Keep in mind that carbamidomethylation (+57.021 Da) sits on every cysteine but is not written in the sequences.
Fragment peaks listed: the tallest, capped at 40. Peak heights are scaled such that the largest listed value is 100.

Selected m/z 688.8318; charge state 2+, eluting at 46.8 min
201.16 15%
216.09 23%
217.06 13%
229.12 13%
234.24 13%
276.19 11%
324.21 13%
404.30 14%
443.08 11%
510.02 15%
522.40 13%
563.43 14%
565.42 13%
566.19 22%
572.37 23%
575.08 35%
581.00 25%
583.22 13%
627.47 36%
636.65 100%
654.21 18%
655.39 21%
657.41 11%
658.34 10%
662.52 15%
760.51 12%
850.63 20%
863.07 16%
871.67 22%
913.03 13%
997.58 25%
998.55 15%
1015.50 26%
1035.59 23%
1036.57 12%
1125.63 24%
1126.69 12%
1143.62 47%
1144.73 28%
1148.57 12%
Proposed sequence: EVLFQHGGFQQS (99%)
Chemical formula: C62H89N17O19 | Precursor error: -2.2 ppm | Explained intensity: 65% | Backbone bonds with an ion: 7 of 11 | Source protein: Phosphopantothenoylcysteine decarboxylase (PPCDC, A0A4X1TSH6) | Protein's organism: Sus scrofa | Measured neutral mass: 1375.649 Da | Stretches of unproven order: E1-V2, F4-Q5, H6-G7, G8-F9
Fragment ions:
| m/z | ion |
|---|---|
| 201.16 | a2 |
| 216.09 | y2-18 |
| 229.12 | b2 |
| 234.24 | y2 |
| 324.21 | b3-18 |
| 566.19 | y5 |
| 572.37 | b10^2+ |
| 575.08 | y10^2+ |
| 627.47 | b11-18^2+ |
| 636.65 | b11^2+ |
| 760.51 | y7 |
| 997.58 | b9-18 |
| 998.55 | b9-18 iso1 |
| 1015.50 | b9 |
| 1035.59 | y9 |
| 1036.57 | y9 iso1 |
| 1125.63 | b10-18 |
| 1126.69 | b10-18 iso1 |
| 1143.62 | b10 |
| 1144.73 | b10 iso1 |
| 1148.57 | y10 |

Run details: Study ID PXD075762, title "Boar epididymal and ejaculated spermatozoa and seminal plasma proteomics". Sample species: Sus scrofa domesticus. The sample: strain: Pietrain; material: epididymal spermatozoa; health: mature fertile; fraction: gel band 14; extract: SDS extraction, SDS-PAGE in-gel tryptic digest. The sample was digested using trypsin. The peptide ions were fragmented by CID; the mass spectrometer was LTQ Orbitrap Velos. The fragment scans are low resolution (about ±0.5 m/z).